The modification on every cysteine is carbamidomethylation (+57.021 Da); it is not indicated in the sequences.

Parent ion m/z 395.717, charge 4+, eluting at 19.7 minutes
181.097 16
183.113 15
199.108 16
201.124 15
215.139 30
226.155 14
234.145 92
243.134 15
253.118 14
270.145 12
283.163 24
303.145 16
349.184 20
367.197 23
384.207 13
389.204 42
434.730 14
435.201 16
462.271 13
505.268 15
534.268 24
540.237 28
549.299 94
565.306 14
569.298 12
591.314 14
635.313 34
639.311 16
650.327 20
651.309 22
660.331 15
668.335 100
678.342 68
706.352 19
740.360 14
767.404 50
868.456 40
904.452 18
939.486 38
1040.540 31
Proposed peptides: {"NSLKPTATVYRDSK": "secure, 99%"}
Share of listed intensity explained: 52%
Cleavages seen: 8 of 13
Organism: Leishmania mexicana
Order taken from the database: N1-K4, R11-D12, S13-K14
Assignments: 668.34 y5; 234.15 y2; 767.40 y6; 868.46 y7; 939.49 y8; 1040.54 y9; 534.27 internal-VYRD; 651.31 y5-NH3; 650.33 y5-H2O; 181.10 internal-PT-H2O; 435.20 internal-YRD; 199.11 internal-PT; 505.27 y4; 183.11 internal-SL-H2O; 201.12 internal-SL; 226.16 internal-KP; 434.73 y7^2; 384.21 y6^2; 270.15 internal-PTA; 569.30 y10^2

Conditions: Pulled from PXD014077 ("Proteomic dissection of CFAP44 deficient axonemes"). Taxon: Leishmania mexicana MHOM/GT/2001/U1103. Protein digestion was performed with trypsin. Mass spectrometer: Q Exactive. Fragmentation method: HCD.